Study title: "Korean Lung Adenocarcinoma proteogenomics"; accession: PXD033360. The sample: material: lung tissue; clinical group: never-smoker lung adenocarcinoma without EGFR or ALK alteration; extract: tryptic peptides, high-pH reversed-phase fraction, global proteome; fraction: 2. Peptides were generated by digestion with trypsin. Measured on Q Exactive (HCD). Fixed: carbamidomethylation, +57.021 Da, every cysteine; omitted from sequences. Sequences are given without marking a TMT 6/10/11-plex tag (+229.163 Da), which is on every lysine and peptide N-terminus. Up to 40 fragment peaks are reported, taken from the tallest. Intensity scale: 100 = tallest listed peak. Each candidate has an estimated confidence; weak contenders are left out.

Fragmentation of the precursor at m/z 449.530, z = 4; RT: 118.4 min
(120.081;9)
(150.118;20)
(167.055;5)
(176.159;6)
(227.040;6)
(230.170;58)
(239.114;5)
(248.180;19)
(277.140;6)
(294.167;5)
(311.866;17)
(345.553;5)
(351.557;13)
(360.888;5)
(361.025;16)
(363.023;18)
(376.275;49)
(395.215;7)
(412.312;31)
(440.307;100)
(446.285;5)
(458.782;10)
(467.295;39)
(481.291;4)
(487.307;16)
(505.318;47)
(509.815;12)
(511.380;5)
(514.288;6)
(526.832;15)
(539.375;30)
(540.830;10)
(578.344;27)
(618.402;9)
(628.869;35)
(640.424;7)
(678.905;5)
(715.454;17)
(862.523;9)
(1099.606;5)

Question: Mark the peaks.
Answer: imm(F) at 120.081, tag ion at 230.170, internal TH at 239.114, internal HR at 294.167, b6^3+ at 311.866, b7^3+ at 360.888, y1 at 376.275, internal THR at 395.215, a2 at 412.312, b2 at 440.307, b6-NH3^2+ at 458.782, b6^2+ at 467.295, y2-H2O at 487.307, y2 at 505.318, y6^2+ at 509.815, a3 at 511.380, b3 at 539.375, b7^2+ at 540.830, y7^2+ at 578.344, y3 at 618.402, y8^2+ at 628.869, b4 at 640.424, y4 at 715.454, y5 at 862.523

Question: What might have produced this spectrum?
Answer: PLVTHRFPLEK
Conf.: very strong, 99%
Other possibilities: -

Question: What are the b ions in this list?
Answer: b2, b3, b4, b6 and b7.

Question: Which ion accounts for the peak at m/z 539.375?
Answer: m/z 539.375 is assigned as b3, that is, the first 3 residues (PLV), charge 1+.

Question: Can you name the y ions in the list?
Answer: y1, y2, y3, y4, y5, y6, y7 and y8.

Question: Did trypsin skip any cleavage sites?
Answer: Yes, 1; the enzyme did not cut after R6.